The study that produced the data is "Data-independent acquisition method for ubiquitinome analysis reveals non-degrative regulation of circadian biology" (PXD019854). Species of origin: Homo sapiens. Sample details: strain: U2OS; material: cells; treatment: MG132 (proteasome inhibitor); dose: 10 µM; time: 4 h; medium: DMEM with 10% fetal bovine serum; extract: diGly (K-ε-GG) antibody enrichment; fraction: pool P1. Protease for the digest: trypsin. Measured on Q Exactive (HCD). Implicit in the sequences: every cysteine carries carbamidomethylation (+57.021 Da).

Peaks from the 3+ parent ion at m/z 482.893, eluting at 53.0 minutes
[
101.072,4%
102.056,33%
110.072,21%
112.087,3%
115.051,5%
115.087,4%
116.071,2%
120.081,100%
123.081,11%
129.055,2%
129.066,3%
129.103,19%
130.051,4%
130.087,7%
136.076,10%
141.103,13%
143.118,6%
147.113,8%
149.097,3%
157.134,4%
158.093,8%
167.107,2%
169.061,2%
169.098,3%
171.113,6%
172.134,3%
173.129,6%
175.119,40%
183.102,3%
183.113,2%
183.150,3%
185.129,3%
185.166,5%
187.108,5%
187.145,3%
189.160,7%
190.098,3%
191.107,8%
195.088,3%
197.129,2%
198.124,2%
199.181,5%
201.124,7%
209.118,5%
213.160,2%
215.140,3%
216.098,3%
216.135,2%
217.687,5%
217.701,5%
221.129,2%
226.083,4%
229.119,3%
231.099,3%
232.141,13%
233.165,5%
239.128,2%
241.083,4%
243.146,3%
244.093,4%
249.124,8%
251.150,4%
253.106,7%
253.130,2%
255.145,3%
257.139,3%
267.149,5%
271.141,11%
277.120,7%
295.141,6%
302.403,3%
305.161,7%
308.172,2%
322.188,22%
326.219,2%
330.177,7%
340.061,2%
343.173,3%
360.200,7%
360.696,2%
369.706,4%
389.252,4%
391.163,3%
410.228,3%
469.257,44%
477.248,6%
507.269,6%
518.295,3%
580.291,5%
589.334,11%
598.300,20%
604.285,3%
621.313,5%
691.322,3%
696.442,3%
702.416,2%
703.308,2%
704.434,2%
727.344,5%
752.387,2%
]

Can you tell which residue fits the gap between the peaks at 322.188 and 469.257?
The gap amounts to 147.069; the matching residue is phenylalanine (F) at residue mass 147.068.

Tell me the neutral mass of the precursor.
Multiplying (m/z − 1.00728) by 3 gives a neutral mass of 1445.657 Da.

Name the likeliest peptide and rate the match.
SK[+114.0429]FENEEFFR
Certainty: 99%

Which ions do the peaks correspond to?
imm. F = 120.081; y3 = 469.257; y1 = 175.119; imm. E = 102.056; y2 = 322.188; y4 = 598.300; y1-NH3 = 158.093; y2-NH3 = 305.161; b2 = 330.177; b3 = 477.248; y4-H2O = 580.291; y5 = 727.344; int FEN = 391.163; imm. R-NH3 = 112.087; b5-NH3 = 703.308; b3(2+) = 239.128